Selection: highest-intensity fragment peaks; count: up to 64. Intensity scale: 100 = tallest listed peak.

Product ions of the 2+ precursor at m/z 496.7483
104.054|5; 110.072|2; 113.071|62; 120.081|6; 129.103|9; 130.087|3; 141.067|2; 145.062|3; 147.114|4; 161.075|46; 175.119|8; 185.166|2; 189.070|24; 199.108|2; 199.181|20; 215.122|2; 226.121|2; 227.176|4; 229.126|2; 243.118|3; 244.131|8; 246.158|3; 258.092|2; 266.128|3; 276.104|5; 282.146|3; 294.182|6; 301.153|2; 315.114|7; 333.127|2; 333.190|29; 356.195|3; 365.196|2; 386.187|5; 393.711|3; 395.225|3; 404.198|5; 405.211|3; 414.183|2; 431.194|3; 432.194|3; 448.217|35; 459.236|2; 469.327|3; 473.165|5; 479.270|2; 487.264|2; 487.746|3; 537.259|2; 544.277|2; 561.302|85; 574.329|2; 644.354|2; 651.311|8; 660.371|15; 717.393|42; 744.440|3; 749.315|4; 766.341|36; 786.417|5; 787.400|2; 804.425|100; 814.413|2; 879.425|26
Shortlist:
  GMSGVLDSAR: secure
Modifications: none | Theoretical neutral mass: 991.4757 Da | Explained intensity: 64% | Bonds covered: 8 of 9 | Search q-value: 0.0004 | Termini: one end was not made by the enzyme
Annotation: 104.054 imm(M) | 145.062 internal-SG | 161.075 a2 | 175.119 y1 | 189.070 b2 | 226.121 internal-SGV-H2O | 244.131 internal-SGV | 246.158 y2 | 258.092 b3-H2O | 276.104 b3 | 315.114 b4-H2O | 333.127 b4 | 333.190 y3 | 393.711 y8-H2O^2 | 404.198 a5 | 414.183 b5-H2O | 431.194 y4-NH3 | 432.194 b5 | 448.217 y4 | 459.236 y9-H2O^2 | 487.746 p-H2O^2 | 544.277 y5-NH3 | 561.302 y5 | 660.371 y6 | 717.393 y7 | 786.417 y8-H2O | 787.400 y8-NH3 | 804.425 y8

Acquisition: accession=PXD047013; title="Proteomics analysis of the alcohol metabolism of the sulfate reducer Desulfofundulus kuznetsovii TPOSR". Species of origin: Desulfofundulus sp. TPOSR. Recorded for this sample: strain: TPOSR (DSM 110707); genome: GCF_011393055.1; material: cells; treatment: methanol (20 mM) as electron donor; time: mid-exponential phase. Protease used: trypsin. The peptide ions were fragmented by HCD; the mass spectrometer was Orbitrap Exploris 480.